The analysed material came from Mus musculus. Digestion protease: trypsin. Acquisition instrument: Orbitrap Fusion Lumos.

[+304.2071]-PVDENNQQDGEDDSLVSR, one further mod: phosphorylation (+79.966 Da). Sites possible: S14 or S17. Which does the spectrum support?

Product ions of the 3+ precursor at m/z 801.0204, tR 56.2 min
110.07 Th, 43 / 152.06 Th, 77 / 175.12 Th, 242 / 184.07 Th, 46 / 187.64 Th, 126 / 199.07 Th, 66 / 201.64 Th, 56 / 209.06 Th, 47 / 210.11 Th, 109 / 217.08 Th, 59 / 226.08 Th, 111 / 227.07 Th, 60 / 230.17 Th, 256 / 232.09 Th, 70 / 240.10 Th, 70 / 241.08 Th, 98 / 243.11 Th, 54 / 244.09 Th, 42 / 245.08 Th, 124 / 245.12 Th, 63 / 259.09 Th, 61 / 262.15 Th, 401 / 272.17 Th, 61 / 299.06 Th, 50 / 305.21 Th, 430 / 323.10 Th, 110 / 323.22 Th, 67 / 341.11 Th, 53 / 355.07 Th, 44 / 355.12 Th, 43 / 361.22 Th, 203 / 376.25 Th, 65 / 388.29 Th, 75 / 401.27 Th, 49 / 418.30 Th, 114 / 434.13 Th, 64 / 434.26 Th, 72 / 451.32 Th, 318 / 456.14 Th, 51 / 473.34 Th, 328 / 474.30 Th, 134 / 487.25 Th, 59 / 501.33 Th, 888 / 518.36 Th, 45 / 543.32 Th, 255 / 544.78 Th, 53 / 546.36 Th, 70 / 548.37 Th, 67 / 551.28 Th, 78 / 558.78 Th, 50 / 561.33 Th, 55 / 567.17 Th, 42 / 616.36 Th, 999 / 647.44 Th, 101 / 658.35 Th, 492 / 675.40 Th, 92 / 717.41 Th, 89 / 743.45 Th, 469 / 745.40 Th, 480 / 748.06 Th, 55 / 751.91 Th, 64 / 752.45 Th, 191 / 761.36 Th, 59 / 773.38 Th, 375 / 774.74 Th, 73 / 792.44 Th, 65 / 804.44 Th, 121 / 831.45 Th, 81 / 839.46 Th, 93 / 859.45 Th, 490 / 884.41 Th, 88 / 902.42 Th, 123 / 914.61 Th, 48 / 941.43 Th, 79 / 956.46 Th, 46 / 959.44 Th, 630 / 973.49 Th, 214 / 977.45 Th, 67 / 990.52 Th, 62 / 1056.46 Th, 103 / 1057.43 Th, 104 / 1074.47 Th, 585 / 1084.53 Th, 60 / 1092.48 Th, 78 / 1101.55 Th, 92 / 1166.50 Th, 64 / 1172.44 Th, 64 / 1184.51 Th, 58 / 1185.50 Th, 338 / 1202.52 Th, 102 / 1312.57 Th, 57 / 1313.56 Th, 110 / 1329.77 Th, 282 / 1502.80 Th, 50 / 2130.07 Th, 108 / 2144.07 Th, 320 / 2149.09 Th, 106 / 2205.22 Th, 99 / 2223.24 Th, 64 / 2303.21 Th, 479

S14 is the modified position, so the peptide reads [+304.2071]-PVDENNQQDGEDDS[+79.9663]LVSR. Agreement with y2 at 262.15, y3 at 361.22 and y4 at 474.30 is found for S14 but not for S17.

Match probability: 99%
Fragment matches:
mz,ion
175.12,y1
262.15,y2
361.22,y3
474.30,y4
1172.44,y10
501.33,b2
616.36,b3
745.40,b4
859.45,b5
973.49,b6
1101.55,b7
245.12,y2-NH3
543.32,y5-H3PO4
658.35,y6-H3PO4
773.38,y7-H3PO4
902.42,y8-H3PO4
959.44,y9-H3PO4
1074.47,y10-H3PO4
1202.52,y11-H3PO4
956.46,b6-NH3
1084.53,b7-NH3
473.34,a2
717.41,a4
831.45,a5
217.08,internal DE-CO
226.08,internal EN-H2O
227.07,internal DE-H2O
243.11,internal NQ
244.09,internal EN
245.08,internal DE
305.21,intact tag